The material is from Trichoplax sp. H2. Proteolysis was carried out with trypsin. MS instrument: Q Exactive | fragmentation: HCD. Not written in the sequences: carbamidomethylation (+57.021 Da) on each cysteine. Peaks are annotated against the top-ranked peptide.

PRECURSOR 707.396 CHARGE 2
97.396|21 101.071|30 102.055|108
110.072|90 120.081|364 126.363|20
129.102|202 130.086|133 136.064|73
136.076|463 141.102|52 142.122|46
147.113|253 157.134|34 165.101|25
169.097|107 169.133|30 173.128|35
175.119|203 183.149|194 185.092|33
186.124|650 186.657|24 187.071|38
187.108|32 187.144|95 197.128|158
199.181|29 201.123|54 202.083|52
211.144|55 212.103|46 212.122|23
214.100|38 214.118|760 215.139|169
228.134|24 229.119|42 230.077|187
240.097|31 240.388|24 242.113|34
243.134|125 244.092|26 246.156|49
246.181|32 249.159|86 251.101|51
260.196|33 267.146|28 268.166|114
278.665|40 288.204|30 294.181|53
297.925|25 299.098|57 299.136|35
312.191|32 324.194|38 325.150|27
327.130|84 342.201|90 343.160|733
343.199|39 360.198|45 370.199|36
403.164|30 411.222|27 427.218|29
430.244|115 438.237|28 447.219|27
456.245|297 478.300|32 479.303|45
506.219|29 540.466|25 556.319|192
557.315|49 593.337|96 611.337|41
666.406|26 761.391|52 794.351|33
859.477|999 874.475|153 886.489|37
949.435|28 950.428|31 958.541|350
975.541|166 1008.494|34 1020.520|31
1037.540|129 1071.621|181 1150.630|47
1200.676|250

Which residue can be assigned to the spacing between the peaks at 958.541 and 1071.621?
A gap of 113.080 fits leucine or isoleucine (L/I), residue mass 113.084.

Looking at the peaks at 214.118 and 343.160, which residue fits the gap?
Peak-to-peak difference 129.042; matches glutamate (E), residue mass 129.043.

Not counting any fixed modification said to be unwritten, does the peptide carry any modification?
No, none.

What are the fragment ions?
101.071 imm(Q)
102.055 imm(E)
120.081 imm(F)
169.133 internal VP-CO
175.119 y1
186.124 a2
197.128 internal VP
201.123 internal VE-CO
214.118 b2
215.139 internal EI-CO
229.119 internal VE
243.134 internal EI
288.204 y2
324.194 internal VEI-H2O
325.150 b3-H2O
342.201 internal VEI
343.160 b3
430.244 y7^2
438.237 b4-H2O
456.245 b4
859.477 y7
958.541 y8
1071.621 y9
1200.676 y10

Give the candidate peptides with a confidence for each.
NVEIVPQQAFLR (confidence 99%)

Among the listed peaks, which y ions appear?
y1, y2, y7, y8, y9 and y10.

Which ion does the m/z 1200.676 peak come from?
The peak at m/z 1200.676 is assigned to y10, which represents the last 10 residues (EIVPQQAFLR), charge 1+.

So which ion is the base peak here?
The ion at m/z 859.477 is y7, corresponding to the last 7 residues (PQQAFLR), charge 1+.